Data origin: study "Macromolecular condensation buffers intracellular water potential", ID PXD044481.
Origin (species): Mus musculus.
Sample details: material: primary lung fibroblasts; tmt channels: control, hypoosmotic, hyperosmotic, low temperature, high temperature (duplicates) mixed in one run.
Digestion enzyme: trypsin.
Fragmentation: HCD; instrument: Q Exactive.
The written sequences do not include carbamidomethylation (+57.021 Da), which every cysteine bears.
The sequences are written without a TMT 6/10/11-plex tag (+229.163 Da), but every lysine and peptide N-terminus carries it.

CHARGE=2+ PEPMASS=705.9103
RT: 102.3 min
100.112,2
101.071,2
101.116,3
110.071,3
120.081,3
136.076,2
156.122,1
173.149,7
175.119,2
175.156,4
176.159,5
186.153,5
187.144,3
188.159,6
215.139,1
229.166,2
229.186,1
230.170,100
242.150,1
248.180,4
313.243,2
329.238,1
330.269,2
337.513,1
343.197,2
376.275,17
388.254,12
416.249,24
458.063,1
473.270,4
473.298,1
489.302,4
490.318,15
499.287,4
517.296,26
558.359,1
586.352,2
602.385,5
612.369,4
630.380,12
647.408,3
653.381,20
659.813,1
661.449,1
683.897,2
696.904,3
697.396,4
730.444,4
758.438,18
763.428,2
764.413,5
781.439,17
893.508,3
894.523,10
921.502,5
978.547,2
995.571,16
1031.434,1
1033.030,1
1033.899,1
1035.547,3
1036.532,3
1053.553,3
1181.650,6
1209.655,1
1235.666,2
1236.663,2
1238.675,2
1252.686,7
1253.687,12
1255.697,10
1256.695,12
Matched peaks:
101.071 → immonium Q
136.076 → immonium Y
187.144 → int TI-CO
215.139 → int TI
230.170 → tag ion
242.150 → int IQ
343.197 → int TIQ
376.275 → y1
388.254 → a1
416.249 → b1
489.302 → a2
490.318 → y2
499.287 → b2-H2O
517.296 → b2
602.385 → a3
612.369 → b3-H2O
630.380 → b3
653.381 → y3
696.904 → precursor-H2O²⁺
697.396 → precursor-NH3²⁺
730.444 → a4
758.438 → b4
763.428 → y4-H2O
764.413 → y4-NH3
781.439 → y4
893.508 → a5
894.523 → y5
921.502 → b5
978.547 → y6-NH3
995.571 → y6
1035.547 → b6
Proposed peptide: WTIQYNK
Est. probability: 99%
Chemical formula: C61[13C]8H105N13[15N]2O16 | Calculated monoisotopic mass: 1409.8073 Da | Error: -0.9 ppm | Bond coverage: 6 of 6 | Source protein: C-1-tetrahydrofolate synthase, cytoplasmic (Mthfd1, Q922D8) | Protein's organism: Mus musculus | Measured neutral mass: 1409.806 Da | Order taken from the database: none